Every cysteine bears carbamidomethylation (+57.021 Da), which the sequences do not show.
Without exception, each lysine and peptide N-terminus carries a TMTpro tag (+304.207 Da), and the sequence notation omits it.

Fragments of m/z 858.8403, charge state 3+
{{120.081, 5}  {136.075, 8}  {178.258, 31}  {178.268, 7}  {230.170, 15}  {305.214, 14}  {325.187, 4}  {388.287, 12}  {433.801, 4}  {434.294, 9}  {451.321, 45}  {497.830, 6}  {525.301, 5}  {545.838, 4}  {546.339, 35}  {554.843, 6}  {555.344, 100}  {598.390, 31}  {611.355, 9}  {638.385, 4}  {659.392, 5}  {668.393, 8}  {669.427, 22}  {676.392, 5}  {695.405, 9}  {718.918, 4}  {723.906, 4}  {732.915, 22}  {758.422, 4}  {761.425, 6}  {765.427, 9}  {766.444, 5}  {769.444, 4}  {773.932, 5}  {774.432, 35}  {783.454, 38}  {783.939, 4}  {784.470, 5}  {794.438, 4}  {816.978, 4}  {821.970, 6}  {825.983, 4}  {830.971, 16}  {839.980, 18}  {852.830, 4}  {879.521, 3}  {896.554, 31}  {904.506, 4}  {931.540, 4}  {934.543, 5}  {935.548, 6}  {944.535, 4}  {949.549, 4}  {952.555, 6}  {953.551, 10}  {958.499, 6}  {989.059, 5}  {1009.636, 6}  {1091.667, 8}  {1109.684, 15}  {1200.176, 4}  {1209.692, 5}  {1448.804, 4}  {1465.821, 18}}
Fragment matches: none
Proposed sequence: unidentified
Precursor neutral mass: 2573.499 Da

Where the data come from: Sample species: Mus musculus. Experimental condition: material: heart. Cleaved with trypsin. Spectra from Orbitrap Fusion Lumos, fragmentation method HCD.